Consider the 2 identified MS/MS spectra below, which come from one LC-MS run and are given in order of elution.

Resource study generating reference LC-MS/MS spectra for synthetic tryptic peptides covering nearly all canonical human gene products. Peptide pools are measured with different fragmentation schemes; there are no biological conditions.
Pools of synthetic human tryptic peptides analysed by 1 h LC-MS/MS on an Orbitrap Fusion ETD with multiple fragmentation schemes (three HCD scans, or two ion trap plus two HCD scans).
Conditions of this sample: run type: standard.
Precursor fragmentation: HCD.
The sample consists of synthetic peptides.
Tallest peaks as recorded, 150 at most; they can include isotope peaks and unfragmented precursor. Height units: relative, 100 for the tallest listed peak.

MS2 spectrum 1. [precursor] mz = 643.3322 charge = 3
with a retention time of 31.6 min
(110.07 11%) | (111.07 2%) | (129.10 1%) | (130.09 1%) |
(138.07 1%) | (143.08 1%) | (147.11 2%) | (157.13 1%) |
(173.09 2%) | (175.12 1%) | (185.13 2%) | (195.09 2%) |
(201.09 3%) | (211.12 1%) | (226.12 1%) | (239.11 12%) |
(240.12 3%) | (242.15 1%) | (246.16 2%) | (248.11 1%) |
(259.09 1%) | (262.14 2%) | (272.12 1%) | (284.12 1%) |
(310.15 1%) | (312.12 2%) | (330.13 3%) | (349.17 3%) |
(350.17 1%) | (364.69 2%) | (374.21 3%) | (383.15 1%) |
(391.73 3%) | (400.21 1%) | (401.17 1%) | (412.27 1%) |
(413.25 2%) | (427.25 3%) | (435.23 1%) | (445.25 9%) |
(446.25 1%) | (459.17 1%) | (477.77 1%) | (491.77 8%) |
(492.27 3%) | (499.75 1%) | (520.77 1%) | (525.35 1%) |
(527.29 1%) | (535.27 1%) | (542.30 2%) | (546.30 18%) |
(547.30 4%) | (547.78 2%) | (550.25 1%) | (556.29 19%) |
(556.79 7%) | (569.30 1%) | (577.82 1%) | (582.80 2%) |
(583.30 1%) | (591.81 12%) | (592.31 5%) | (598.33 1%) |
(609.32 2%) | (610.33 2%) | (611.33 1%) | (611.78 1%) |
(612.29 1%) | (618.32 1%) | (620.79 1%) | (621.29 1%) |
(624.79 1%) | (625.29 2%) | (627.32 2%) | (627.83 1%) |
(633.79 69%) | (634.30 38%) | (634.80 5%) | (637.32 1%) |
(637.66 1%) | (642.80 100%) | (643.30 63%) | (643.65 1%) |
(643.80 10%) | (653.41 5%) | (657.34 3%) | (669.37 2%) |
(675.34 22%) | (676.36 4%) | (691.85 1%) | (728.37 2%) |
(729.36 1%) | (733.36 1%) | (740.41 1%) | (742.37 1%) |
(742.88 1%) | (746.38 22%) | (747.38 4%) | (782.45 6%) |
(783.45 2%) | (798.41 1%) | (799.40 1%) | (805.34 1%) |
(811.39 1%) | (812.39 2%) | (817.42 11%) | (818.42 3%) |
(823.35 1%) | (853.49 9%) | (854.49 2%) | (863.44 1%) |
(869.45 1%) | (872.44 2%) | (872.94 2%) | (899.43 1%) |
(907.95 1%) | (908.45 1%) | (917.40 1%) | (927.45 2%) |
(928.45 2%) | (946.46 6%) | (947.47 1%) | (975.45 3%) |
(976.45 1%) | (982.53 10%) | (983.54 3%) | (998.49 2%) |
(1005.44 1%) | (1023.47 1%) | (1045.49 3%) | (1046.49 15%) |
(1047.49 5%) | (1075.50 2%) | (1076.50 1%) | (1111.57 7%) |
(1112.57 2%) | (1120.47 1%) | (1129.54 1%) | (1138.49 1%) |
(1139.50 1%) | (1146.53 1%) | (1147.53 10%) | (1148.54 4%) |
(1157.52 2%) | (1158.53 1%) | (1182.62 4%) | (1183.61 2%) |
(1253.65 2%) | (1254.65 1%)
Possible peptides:
1. LAARLQEAEEAAETAQAR - 99%
Modified residues: none
What each peak is:
* 175.12 = y1
* 246.16 = y2
* 374.21 = y3
* 445.25 = y4
* 546.30 = y5
* 675.34 = y6
* 746.38 = y7
* 817.42 = y8
* 946.46 = y9
* 1075.50 = y10
* 1146.53 = y11
* 872.44 = y16++
* 907.95 = y17++
* 185.13 = b2
* 412.27 = b4
* 525.35 = b5
* 653.41 = b6
* 782.45 = b7
* 391.73 = b7++
* 853.49 = b8
* 427.25 = b8++
* 982.53 = b9
* 491.77 = b9++
* 1111.57 = b10
* 556.29 = b10++
* 1182.62 = b11
* 591.81 = b11++
* 1253.65 = b12
* 627.32 = b12++
* 691.85 = b13++
* 742.37 = b14++
* 728.37 = y7-H2O
* 364.69 = y7-H2O++
* 799.40 = y8-H2O
* 400.21 = y8-H2O++
* 928.45 = y9-H2O
* 899.43 = y17-NH3++
* 547.78 = b10-NH3++
* 582.80 = b11-H2O++
* 618.32 = b12-H2O++
* 733.36 = b14-H2O++
* 157.13 = a2
* 637.32 = precursor-H2O+++
* 143.08 = internal AA
* 173.09 = internal TA
* 201.09 = internal EA
* 242.15 = internal LQ
* 259.09 = internal EE
* 272.12 = internal EAA
* 312.12 = internal EAE-H2O
* 330.13 = internal EAE
* 401.17 = internal AEEA
* 459.17 = internal EAEE
* 446.25 = y4 M+1
* 492.27 = b9++ M+1
* 556.79 = b10++ M+1
* 583.30 = b11-H2O++ M+1
* 592.31 = b11++ M+1
* 627.83 = b12++ M+1
* 637.66 = precursor-H2O+++ M+1
* 742.88 = b14++ M+1
* 747.38 = y7 M+1
* 783.45 = b7 M+1
* 818.42 = y8 M+1
* 854.49 = b8 M+1
* 872.94 = y16++ M+1
* 908.45 = y17++ M+1
* 983.54 = b9 M+1
* 1076.50 = y10 M+1
* 1112.57 = b10 M+1
* 1183.61 = b11 M+1
* 1254.65 = b12 M+1

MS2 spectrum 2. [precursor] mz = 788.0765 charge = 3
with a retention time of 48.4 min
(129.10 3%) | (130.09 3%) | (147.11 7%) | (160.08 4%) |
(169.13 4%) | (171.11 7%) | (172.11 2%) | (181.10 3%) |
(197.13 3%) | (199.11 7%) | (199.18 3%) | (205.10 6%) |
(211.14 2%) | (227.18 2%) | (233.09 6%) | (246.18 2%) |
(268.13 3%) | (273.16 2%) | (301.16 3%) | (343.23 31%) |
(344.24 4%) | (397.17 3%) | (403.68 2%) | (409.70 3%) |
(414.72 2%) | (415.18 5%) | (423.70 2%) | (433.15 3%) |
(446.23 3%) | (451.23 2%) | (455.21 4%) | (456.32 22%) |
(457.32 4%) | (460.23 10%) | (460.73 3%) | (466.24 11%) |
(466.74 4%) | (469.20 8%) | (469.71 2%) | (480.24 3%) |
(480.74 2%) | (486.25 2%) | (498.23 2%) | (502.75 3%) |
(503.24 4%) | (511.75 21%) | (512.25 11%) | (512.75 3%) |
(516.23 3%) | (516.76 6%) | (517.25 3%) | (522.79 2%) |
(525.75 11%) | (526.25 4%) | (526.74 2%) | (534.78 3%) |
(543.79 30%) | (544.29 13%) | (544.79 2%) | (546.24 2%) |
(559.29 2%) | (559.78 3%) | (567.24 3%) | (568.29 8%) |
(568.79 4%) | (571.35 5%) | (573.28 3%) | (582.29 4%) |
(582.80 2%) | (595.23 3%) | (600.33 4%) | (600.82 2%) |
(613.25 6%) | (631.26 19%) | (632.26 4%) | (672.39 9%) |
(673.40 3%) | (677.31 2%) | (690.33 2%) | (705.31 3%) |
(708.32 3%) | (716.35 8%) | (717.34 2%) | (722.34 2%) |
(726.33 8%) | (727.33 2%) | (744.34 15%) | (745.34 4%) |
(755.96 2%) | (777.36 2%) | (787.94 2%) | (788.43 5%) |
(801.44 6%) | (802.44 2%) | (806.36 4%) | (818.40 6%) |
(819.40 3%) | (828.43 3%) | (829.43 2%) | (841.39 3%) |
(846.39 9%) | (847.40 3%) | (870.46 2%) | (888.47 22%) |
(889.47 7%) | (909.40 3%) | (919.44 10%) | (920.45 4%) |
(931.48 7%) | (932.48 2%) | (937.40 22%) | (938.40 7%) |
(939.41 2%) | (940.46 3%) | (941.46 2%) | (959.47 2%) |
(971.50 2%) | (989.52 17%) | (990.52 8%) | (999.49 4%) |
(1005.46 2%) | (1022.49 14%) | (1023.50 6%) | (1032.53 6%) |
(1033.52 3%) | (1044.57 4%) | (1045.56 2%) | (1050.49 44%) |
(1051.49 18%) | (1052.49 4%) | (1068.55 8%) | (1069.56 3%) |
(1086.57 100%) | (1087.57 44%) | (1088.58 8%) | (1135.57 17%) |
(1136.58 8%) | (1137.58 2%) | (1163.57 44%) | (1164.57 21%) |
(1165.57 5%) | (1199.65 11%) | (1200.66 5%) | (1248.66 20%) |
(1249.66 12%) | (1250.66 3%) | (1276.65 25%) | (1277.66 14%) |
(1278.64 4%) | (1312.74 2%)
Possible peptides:
1. MTPRGFSC[+57.0215]LLLPTSETDLPVK - 99%
Modified residues: carbamidomethylation on C8
What each peak is:
* 147.11 = y1
* 246.18 = y2
* 343.23 = y3
* 456.32 = y4
* 571.35 = y5
* 672.39 = y6
* 801.44 = y7
* 888.47 = y8
* 989.52 = y9
* 1086.57 = y10
* 543.79 = y10++
* 1199.65 = y11
* 600.33 = y11++
* 1312.74 = y12
* 233.09 = b2
* 486.25 = b4
* 690.33 = b6
* 937.40 = b8
* 469.20 = b8++
* 1050.49 = b9
* 525.75 = b9++
* 1163.57 = b10
* 582.29 = b10++
* 1276.65 = b11
* 129.10 = y1-H2O
* 130.09 = y1-NH3
* 870.46 = y8-H2O
* 971.50 = y9-H2O
* 1068.55 = y10-H2O
* 534.78 = y10-H2O++
* 828.43 = y15-NH3++
* 573.28 = b10-H2O++
* 205.10 = a2
* 909.40 = a8
* 1022.49 = a9
* 1135.57 = a10
* 1248.66 = a11
* 169.13 = internal PV-CO
* 171.11 = internal TP-CO
* 181.10 = internal TP-H2O
* 197.13 = internal PV
* 199.11 = internal TP
* 199.18 = internal LL-CO
* 211.14 = internal LP
* 227.18 = internal LL
* 415.18 = internal PTSE
* 433.15 = internal SETD
* 516.23 = internal PTSET
* 631.26 = internal PTSETD
* 705.31 = internal PRGFSC[+57.0215]
* 172.11 = internal TP-CO M+1
* 344.24 = y3 M+1
* 457.32 = y4 M+1
* 469.71 = b8++ M+1
* 526.25 = b9++ M+1
* 526.74 = b9++ M+2
* 544.29 = y10++ M+1
* 544.79 = y10++ M+2
* 632.26 = internal PTSETD M+1
* 673.40 = y6 M+1
* 802.44 = y7 M+1
* 889.47 = y8 M+1
* 938.40 = b8 M+1
* 939.41 = b8 M+2
* 990.52 = y9 M+1
* 1023.50 = a9 M+1
* 1051.49 = b9 M+1
* 1052.49 = b9 M+2
* 1069.56 = y10-H2O M+1
* 1087.57 = y10 M+1
* 1088.58 = y10 M+2
* 1136.58 = a10 M+1
* 1137.58 = a10 M+2
* 1164.57 = b10 M+1
* 1165.57 = b10 M+2
* 1200.66 = y11 M+1
* 1249.66 = a11 M+1
* 1250.66 = a11 M+2
* 1277.66 = b11 M+1